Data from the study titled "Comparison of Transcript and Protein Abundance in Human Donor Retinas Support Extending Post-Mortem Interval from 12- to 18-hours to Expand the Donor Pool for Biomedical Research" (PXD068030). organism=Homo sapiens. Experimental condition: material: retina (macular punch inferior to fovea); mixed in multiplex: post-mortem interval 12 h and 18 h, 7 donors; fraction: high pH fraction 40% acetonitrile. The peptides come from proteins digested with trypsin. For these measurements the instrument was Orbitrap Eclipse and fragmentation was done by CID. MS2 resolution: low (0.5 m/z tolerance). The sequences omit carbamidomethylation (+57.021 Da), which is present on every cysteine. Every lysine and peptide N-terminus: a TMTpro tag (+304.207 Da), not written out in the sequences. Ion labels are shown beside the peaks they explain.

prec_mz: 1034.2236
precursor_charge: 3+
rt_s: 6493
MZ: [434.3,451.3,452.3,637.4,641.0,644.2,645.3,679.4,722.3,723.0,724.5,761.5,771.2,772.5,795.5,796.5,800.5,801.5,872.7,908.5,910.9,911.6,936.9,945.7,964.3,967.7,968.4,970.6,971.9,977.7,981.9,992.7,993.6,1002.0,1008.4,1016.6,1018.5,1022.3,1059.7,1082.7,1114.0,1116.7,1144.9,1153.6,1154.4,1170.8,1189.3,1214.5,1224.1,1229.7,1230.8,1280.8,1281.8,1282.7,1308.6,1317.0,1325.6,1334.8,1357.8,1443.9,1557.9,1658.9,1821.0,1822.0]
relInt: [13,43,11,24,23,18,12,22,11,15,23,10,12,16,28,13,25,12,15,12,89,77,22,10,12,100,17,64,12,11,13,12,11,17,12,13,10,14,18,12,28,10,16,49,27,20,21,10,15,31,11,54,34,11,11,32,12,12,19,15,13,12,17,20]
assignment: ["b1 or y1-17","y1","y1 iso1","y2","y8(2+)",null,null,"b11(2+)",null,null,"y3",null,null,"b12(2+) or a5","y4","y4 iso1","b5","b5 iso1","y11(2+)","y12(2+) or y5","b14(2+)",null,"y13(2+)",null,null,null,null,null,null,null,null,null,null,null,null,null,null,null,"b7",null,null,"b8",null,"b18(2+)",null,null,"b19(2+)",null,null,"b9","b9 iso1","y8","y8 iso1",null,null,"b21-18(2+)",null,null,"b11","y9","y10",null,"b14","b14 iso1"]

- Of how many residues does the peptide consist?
  Peptide length = 22 residues.

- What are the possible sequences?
  EPLGVCVGIGAWNYPFQIASWK
Probability correct: 99%

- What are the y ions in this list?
  y1, y2, y3, y4, y8, y9, y10, y11 and y13.